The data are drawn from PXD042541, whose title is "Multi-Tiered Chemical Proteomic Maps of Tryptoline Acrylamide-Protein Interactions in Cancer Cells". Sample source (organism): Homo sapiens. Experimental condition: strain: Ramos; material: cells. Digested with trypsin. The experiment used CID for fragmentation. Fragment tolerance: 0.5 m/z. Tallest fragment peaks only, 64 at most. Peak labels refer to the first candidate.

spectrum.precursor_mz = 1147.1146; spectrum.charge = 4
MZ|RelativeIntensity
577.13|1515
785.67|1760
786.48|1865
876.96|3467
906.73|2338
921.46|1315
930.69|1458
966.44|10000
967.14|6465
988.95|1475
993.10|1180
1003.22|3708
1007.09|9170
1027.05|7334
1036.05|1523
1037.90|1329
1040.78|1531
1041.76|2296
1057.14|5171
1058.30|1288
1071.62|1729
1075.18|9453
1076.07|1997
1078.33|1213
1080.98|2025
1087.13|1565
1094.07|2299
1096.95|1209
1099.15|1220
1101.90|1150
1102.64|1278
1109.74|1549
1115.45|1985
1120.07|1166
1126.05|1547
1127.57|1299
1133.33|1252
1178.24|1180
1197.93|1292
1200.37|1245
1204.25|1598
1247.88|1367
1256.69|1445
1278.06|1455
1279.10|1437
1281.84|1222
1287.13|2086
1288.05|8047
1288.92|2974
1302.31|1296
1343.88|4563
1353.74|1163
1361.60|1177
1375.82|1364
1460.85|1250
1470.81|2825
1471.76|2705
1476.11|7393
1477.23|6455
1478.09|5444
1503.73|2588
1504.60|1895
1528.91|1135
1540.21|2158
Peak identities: 1007.09 b12^2 | 1037.90 y16^2 | 1071.62 y6 | 1247.88 b16-H2O^2 | 1256.69 b16^2 | 1287.13 y20^2 | 1353.74 b9 | 1470.81 y10-H2O | 1471.76 y10-H2O 13C | 1503.73 y21^2
Peptide: [TMTpro]-SLYQEN[Deamidated]LEAQVK[TMTpro]PC[Carbamidomethyl]LELSLQSGNSTDFTTDRK[TMTpro]
Estimated probability: 35%
Next best: [TMTpro]-SLYQ[Deamidated]ENLEAQVK[TMTpro]PC[Carbamidomethyl]LELSLQSGNSTDFTTDRK[TMTpro] (prob. 15%); [TMTpro]-SLYQENLEAQVK[TMTpro]PC[Carbamidomethyl]LELSLQSGNSTDFTTDRK[TMTpro] at M+1 (prob. 15%)